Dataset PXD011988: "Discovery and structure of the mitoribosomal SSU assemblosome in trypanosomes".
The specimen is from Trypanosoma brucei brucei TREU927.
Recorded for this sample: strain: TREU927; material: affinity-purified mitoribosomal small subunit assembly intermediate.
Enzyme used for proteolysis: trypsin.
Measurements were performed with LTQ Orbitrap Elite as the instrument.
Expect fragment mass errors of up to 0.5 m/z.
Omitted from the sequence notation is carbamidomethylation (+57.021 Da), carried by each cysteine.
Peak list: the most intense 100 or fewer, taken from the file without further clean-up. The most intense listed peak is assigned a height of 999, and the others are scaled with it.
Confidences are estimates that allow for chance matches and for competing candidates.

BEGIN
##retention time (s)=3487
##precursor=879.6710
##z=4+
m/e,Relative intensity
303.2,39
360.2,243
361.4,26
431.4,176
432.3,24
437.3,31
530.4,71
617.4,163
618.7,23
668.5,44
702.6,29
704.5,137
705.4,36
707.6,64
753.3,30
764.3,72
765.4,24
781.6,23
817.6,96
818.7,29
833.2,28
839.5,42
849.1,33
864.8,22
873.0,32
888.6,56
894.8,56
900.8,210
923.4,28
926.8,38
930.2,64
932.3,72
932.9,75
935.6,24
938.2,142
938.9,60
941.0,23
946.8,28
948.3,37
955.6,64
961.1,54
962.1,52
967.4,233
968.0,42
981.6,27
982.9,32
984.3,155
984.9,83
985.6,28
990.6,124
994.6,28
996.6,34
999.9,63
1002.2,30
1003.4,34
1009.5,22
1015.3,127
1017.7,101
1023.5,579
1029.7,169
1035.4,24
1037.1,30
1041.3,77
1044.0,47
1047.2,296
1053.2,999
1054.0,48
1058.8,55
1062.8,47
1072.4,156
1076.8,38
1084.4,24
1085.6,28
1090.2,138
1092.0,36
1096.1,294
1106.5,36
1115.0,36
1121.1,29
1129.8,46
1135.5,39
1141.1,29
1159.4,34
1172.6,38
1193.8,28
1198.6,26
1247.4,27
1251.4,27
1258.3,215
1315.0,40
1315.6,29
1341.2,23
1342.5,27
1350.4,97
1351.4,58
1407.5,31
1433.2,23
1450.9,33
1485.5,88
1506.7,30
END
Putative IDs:
1) KYEDGPPELLDRPEDGWDGSEEIALSSVAGAGR | very strong, 99%
Chemical formula: C151H231N41O56 | Observed mass: 3514.655 Da
Fragment annotation: [(1053.2, "b29 3+"), (1023.5, "b28-H2O 3+"), (360.2, "y4"), (967.4, "b26 3+"), (1258.3, "b22 2+"), (900.8, "b24 3+"), (431.4, "y5"), (1029.7, "b9"), (617.4, "y7"), (938.2, "b25 3+"), (704.5, "y8"), (1350.4, "b24 2+"), (817.6, "y9"), (530.4, "y6"), (888.6, "y10"), (303.2, "y3"), (705.4, "y8 isotope"), (818.7, "y9 isotope"), (1085.6, "b19 2+"), (361.4, "y4 isotope"), (432.3, "y5 isotope")]